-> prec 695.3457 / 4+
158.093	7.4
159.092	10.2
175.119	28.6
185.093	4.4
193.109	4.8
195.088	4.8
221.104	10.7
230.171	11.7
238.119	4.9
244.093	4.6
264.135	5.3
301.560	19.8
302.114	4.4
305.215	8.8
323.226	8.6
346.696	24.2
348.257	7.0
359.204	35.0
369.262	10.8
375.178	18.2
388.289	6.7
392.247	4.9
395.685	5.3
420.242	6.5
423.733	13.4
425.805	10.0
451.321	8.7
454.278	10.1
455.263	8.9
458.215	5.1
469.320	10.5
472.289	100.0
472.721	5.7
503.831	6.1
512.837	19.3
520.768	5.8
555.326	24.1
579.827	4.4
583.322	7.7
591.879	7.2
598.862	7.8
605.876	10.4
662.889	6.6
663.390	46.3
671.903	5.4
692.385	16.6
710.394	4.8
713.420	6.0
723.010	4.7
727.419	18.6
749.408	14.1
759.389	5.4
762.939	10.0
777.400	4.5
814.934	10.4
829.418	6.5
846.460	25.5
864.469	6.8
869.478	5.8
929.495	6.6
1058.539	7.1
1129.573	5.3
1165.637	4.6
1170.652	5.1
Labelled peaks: [(175.119, "y1+ +R"), (472.289, "y4+ +PSL"), (395.685, "y6++ +HT[Phospho]"), (472.721, "y8++ +PG"), (369.262, "b1++ +[TMTpro]-K[TMTpro]"), (425.805, "b2++ +L"), (469.320, "b3++ +S"), (512.837, "b4++ +S"), (605.876, "b5++ +W"), (663.390, "b6++ +D"), (727.419, "b7++ +Q"), (762.939, "b8++ +A"), (158.093, "y1-NH3+"), (454.278, "y4-H2O+"), (455.263, "y4-NH3+"), (555.326, "y5-H3PO4+"), (692.385, "y6-H3PO4+"), (346.696, "y6-H3PO4++"), (749.408, "y7-H3PO4+"), (846.460, "y8-H3PO4+"), (423.733, "y8-H3PO4++"), (503.831, "b4-H2O++"), (185.093, "internal-PS"), (195.088, "internal-GH"), (244.093, "internal-DQ"), (302.114, "internal-WD"), (159.092, "imm(W)"), (305.215, "intact tag")]
Interpretation: [TMTpro]-K[TMTpro]LSSWDQAET[Phospho]PGHT[Phospho]PSLR
How sure: 0.99
Other contenders: none
Calculated monoisotopic mass: 2777.3436 Da
Share of listed intensity explained: 62%
Bonds covered: 12 of 17
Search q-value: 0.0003
Source protein: Splicing factor 3B subunit 1 (Sf3b1, Q99NB9)
Organism: Mus musculus
Observed mass: 2777.354 Da

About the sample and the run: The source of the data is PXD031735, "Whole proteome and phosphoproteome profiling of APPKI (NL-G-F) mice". The analysed material came from Mus musculus. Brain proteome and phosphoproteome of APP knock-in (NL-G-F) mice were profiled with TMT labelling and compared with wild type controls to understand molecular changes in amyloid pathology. The sample: material: brain. Proteins were subjected to digestion with trypsin. The peptide ions were fragmented by HCD; the mass spectrometer was Q Exactive HF.